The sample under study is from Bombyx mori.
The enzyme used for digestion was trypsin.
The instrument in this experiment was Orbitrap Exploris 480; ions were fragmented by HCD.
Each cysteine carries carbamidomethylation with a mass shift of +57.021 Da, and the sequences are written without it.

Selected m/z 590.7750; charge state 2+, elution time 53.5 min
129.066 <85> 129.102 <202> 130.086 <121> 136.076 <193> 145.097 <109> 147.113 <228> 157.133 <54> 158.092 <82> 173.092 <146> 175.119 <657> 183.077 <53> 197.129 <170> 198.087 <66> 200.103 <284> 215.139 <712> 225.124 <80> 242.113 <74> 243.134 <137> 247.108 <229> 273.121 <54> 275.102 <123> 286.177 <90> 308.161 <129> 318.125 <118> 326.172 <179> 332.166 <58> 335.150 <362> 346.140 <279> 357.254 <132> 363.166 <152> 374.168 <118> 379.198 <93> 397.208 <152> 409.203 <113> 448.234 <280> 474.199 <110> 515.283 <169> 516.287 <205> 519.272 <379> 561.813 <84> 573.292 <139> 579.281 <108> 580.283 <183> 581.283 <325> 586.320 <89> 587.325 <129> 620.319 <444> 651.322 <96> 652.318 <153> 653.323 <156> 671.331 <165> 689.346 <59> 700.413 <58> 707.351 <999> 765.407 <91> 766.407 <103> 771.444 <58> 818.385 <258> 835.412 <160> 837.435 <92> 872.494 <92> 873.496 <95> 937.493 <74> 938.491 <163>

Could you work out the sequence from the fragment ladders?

A neutral mass of 1179.535 Da follows from the precursor at m/z 590.7750 with charge 2+.

For the y series, read from the C-terminus and start from water plus a proton (19.018):
y1 175.119: +156.101 = R
y2 335.150: +160.031 = C(+57.02)
y3 448.234: +113.084 = L/I
y4 519.272: +71.038 = A
y5 620.319: +101.047 = T
y6 707.351: +87.032 = S
y7 835.412: +128.061 = Q
Delta (MH+ - last y): 345.13 = a gap, not read here

b series | from N-terminus | start H+ (1.007):
b(n) 275.102: +274.095 = a gap, not read here
b(n) 346.140: +71.038 = A
b(n) 474.199: +128.059 = Q

Partial sequence: [gap 274.095]AQSTALCR. Any L could be I.

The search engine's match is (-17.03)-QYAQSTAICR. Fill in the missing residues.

274.095: (-17.03)-QY, 274.095 by calculation
Calculated mass 1179.534 Da; observed 1179.535 Da.

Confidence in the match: 0.99
Peak annotations: {"175.119": "y1 +R", "335.150": "y2 +C", "448.234": "y3 +I", "519.272": "y4 +A", "620.319": "y5 +T", "707.351": "y6 +S", "835.412": "y7 +Q", "275.102": "b2 +(-17.03)-QY", "346.140": "b3 +A", "474.199": "b4 +Q", "158.092": "y1-NH3", "318.125": "y2-NH3", "689.346": "y6-H2O", "818.385": "y7-NH3", "409.203": "y7-H2O++", "247.108": "a2", "145.097": "internal TA-CO", "173.092": "internal TA", "200.103": "internal AQ", "286.177": "internal TAI", "363.166": "internal YAQ", "136.076": "Y immonium"}